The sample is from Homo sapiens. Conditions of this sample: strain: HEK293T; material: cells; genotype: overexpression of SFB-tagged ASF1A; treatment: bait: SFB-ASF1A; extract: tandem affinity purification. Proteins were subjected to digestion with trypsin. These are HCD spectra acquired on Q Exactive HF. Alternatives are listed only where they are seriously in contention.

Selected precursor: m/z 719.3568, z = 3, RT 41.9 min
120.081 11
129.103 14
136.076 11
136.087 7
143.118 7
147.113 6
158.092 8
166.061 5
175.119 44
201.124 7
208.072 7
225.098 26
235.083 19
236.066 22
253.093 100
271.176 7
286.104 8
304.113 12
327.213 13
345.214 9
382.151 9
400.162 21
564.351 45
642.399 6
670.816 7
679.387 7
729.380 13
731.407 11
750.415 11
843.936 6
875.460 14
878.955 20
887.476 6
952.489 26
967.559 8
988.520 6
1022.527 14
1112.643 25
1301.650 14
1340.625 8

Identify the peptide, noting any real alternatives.
  DHFALDRPSETHADYLLR - 99%

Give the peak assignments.
120.081	imm. F
136.076	imm. Y
158.092	y1-NH3
175.119	y1
225.098	a2
235.083	b2-H2O
253.093	b2
271.176	y2-NH3
382.151	b3-H2O
400.162	b3
564.351	y4
729.380	y12++
750.415	y6
878.955	y15++
887.476	y7
952.489	y16++
988.520	y8
1301.650	y11

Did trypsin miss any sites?
No missed cleavages.

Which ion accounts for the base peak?
Ion: b2. m/z: 253.093. Corresponds to the first 2 residues (DH), charge 1+.

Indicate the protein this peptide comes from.
E3 ubiquitin-protein ligase XIAP (XIAP, P98170), residues 125 to 142.